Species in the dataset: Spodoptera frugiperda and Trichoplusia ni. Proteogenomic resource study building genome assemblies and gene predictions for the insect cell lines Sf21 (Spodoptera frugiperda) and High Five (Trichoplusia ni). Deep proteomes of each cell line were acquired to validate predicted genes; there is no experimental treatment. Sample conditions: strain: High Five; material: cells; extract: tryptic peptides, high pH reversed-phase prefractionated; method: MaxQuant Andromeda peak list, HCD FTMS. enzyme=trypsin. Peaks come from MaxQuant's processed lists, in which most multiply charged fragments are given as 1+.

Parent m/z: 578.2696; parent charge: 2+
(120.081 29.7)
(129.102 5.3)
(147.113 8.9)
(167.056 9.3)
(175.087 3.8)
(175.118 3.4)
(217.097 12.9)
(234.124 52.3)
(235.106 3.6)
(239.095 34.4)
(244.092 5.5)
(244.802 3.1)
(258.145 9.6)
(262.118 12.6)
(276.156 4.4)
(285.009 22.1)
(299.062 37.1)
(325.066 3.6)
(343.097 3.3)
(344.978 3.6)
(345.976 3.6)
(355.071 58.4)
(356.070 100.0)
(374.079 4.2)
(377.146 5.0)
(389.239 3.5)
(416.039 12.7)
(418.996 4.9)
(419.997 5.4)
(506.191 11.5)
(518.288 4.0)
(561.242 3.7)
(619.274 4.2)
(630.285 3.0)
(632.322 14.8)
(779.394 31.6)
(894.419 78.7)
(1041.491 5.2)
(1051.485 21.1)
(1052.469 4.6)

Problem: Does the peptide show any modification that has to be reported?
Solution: None to report.

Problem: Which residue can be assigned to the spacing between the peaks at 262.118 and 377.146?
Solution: The difference is 115.028, which corresponds to aspartate (D), residue mass 115.027.

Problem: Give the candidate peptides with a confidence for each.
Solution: NFDFNELEK - confident

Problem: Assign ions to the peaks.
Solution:
894.419  y7
234.124  a2
779.394  y6
120.081  imm. F
632.322  y5
262.118  b2
506.191  internal DFNE
258.145  y2-H2O
147.113  y1
244.092  internal NE
129.102  y1-H2O
1041.491  y8
377.146  b3
276.156  y2
518.288  y4
389.239  y3

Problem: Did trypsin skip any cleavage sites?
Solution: None were missed.

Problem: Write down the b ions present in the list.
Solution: b2 and b3.

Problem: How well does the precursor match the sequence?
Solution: Calculated m/z 578.2695 implies an error of +0.2 ppm.